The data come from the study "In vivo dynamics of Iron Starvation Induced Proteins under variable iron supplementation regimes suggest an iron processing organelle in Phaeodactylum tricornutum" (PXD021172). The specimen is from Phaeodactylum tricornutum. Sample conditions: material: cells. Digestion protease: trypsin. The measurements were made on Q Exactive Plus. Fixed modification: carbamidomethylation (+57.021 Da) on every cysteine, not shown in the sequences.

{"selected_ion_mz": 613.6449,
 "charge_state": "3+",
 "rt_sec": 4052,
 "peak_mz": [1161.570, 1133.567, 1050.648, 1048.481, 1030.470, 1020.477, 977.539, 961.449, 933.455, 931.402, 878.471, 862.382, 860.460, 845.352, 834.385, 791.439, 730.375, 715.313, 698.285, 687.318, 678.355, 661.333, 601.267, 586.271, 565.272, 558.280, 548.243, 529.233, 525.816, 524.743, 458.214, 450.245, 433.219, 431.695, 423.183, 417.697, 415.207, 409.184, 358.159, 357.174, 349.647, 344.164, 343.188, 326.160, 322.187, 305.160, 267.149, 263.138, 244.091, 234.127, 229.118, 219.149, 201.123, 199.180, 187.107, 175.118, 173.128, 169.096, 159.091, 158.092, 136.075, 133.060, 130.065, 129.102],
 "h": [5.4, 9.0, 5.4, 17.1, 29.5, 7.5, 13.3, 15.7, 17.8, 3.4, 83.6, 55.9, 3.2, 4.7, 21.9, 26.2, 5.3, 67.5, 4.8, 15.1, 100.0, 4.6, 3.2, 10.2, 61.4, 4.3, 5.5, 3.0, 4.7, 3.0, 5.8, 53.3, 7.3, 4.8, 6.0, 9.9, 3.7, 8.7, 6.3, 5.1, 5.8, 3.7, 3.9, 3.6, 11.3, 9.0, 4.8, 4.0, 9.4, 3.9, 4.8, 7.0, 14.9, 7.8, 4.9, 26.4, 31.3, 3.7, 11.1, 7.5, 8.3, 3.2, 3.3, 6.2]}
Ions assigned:
y1: 175.118
y2: 322.187
y3: 450.245
y4: 565.272
y5: 678.355
y6: 791.439
y7: 878.471
y8: 977.539
b2: 343.188
b3: 458.214
b4: 586.271
b5: 715.313
b5^2: 358.159
b6: 862.382
b6^2: 431.695
b7: 961.449
b8: 1048.481
b8^2: 524.743
b9: 1161.570
y1-NH3: 158.092
y2-NH3: 305.160
y3-NH3: 433.219
y4-NH3: 548.243
y5-NH3: 661.333
y7-H2O: 860.460
b2-NH3: 326.160
b5-NH3: 698.285
b5-NH3^2: 349.647
b6-NH3: 845.352
b6-NH3^2: 423.183
b8-H2O: 1030.470
a4: 558.280
a5: 687.318
a6: 834.385
a7: 933.455
a9: 1133.567
internal VS-H2O: 169.096
internal SI-CO: 173.128
internal VS: 187.107
internal SI: 201.123
internal ID: 229.118
internal DQ: 244.091
internal IDQ: 357.174
internal RDQE: 529.233
immonium W: 159.091
Match: WRDQEFVSIIDQFR
Confidence in the match: confident
Monoisotopic mass: 1837.9111 Da; Precursor error: +0.9 ppm; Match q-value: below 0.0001; Protein: Uncharacterized protein (PTTT1_LOCUS6283, A0A8J9X0Y9); Observed mass: 1837.913 Da; Residues whose order the peaks leave open: W1-R2